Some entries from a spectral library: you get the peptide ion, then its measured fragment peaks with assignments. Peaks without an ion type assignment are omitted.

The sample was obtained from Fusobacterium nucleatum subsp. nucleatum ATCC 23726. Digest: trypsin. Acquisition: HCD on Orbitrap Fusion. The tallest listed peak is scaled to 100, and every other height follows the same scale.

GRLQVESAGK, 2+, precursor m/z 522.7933
101.071 9 Imm-Q
102.055 13 Imm-E
129.102 100 y1-H2O
130.086 31 y1-NH3
147.113 60 y1
186.124 19 y2-H2O
187.108 11 y2-NH3
197.104 9 b2-NH3
204.134 59 y2
214.156 6 int. LQ-CO
242.151 12 int. LQ
258.145 32 y3-NH3
275.172 17 y3
362.204 20 y4
387.188 9 int. VESA
455.274 11 b4
491.246 7 y5
526.348 10 a5
554.342 15 b5
655.391 11 a6
683.386 34 b6
742.423 11 a7
752.408 12 b7-H2O
770.418 33 b7
813.461 48 a8
841.456 26 b8
870.480 22 a9
898.476 28 b9
Reliability: very high

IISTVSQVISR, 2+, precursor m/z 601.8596
171.077 2 int. ST-H2O
173.129 3 int. IS-CO
175.119 7 y1
183.113 4 int. IS-H2O
189.087 2 int. ST
199.181 57 a2
200.139 3 int. QV-CO
201.124 4 int. IS
213.160 1 int. VI
216.098 4 int. SQ
227.176 17 b2
228.135 6 int. QV
245.125 2 y2-NH3
262.151 5 y2
296.197 2 b3-H2O
314.208 2 b3
315.167 5 int. VSQ
358.211 2 y3-NH3
375.236 5 y3
397.245 3 b4-H2O
428.251 2 int. SQVI
436.255 2 y8-H2O++
474.305 5 y4
689.395 38 y6
788.464 16 y7
889.512 16 y8
958.534 6 y9-H2O
976.544 100 y9
1089.628 7 y10
Reliability: very high